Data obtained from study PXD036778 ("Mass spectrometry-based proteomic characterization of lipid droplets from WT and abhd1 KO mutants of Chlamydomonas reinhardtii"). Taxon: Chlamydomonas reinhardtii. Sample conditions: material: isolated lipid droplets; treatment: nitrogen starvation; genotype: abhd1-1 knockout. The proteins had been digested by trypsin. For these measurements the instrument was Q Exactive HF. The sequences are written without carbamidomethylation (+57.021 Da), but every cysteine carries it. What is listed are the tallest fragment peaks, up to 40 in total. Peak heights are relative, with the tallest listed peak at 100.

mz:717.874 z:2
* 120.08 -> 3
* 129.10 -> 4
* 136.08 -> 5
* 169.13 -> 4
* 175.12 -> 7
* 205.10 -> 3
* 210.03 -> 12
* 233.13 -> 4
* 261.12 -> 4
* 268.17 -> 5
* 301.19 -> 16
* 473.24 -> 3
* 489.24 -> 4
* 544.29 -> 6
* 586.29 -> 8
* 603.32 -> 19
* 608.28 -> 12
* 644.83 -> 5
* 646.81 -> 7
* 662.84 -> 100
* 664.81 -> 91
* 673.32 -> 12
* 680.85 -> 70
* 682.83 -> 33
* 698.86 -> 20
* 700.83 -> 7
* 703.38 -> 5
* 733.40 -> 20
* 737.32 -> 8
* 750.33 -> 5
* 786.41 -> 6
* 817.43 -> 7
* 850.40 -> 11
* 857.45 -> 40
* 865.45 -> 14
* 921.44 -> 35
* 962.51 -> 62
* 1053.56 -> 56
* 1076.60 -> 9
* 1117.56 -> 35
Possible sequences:
  GFLPVALEASM[Oxidation]QR - 99%
Chemical formula: C63H103N17O19S; Monoisotopic mass: 1433.7337 Da; Share of listed intensity explained: 38%; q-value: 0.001; Observed mass: 1433.733 Da; Order taken from the database: G1-F2, P4-V5, A9-Q12
Peak assignments: 120.08 imm. F | 175.12 y1 | 205.10 b2 | 268.17 internal PVA | 608.28 y5 | 680.85 y12-NH3++ | 737.32 y6 | 786.41 y7-CH4SO | 850.40 y7 | 857.45 y8-CH4SO | 921.44 y8 | 1053.56 y10-CH4SO | 1117.56 y10